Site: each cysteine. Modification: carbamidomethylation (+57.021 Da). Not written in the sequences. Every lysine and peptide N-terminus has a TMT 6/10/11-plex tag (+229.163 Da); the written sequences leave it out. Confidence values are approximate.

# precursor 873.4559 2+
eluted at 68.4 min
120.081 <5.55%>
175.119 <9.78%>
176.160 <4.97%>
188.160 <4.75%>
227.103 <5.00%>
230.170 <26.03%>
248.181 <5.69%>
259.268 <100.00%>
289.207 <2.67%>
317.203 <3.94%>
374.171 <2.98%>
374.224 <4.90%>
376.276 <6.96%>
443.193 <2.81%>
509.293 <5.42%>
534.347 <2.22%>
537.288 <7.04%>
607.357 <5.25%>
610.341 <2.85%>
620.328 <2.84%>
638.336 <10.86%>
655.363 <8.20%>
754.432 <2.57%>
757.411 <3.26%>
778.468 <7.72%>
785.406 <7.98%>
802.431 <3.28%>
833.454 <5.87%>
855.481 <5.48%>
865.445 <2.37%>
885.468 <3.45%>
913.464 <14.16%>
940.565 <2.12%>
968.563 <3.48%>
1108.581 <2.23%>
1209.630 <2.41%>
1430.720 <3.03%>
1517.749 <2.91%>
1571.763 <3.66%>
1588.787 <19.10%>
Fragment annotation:
m/z 175.119: y1+
m/z 607.357: y5+
m/z 833.454: y7+
m/z 1108.581: y9+
m/z 1209.630: y10+
m/z 317.203: b1+
m/z 374.224: b2+
m/z 537.288: b3+
m/z 638.336: b4+
m/z 785.406: b5+
m/z 913.464: b6+
m/z 620.328: b4-H2O+
m/z 289.207: a1+
m/z 509.293: a3+
m/z 610.341: a4+
m/z 757.411: a5+
m/z 885.468: a6+
m/z 374.171: int(PEF)
m/z 120.081: Imm-F
m/z 230.170: intact tag
Possible peptides: {"SGYTFQPEFSVVR": "99%"}
PTMs: only the fixed ones | Theoretical neutral mass: 1744.8987 Da | Bond coverage: 8 of 12 | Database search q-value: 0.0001 | Order not shown by the fragments: P7-E8, F9-V12

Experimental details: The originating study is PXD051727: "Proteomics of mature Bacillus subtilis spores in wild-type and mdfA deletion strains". Source organism: Bacillus subtilis PY79. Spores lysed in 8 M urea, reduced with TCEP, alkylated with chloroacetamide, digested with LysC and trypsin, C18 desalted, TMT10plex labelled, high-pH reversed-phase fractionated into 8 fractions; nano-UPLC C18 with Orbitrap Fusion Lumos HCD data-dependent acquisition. The sample: strain: PY79; material: mature spores; extract: high pH reversed-phase peptide fraction; fraction: 5. Protease used: trypsin.